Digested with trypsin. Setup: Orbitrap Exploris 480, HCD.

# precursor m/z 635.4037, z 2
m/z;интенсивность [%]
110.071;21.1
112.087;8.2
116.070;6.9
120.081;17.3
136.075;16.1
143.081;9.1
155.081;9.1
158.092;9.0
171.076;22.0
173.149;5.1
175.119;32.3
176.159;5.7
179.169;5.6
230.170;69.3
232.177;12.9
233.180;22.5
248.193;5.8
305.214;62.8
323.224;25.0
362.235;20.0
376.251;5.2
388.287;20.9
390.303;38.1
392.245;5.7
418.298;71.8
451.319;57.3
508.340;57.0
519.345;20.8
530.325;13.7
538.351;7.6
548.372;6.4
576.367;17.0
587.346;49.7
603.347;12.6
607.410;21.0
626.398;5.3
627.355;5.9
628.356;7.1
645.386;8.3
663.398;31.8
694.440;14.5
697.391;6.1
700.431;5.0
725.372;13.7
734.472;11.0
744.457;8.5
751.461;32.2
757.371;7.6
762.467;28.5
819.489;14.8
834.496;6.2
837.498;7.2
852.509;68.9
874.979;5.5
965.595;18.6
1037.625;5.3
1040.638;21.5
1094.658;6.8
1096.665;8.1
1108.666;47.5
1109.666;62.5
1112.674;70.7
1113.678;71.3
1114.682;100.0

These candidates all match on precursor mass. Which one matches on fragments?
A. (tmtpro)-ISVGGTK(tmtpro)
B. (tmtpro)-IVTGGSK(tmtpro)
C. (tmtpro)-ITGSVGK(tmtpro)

(tmtpro)-ITGSVGK(tmtpro), choice C.

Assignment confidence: 0.99
Fragment ions:
* 451.32 = y1
* 508.34 = y2
* 607.41 = y3
* 694.44 = y4
* 751.46 = y5
* 852.51 = y6
* 418.30 = b1
* 519.35 = b2
* 576.37 = b3
* 663.40 = b4
* 762.47 = b5
* 819.49 = b6
* 834.50 = y6-18
* 645.39 = b4-18
* 744.46 = b5-18
* 390.30 = a1
* 548.37 = a3
* 734.47 = a5
* 626.40 = parent-18^2+
* 305.21 = whole tag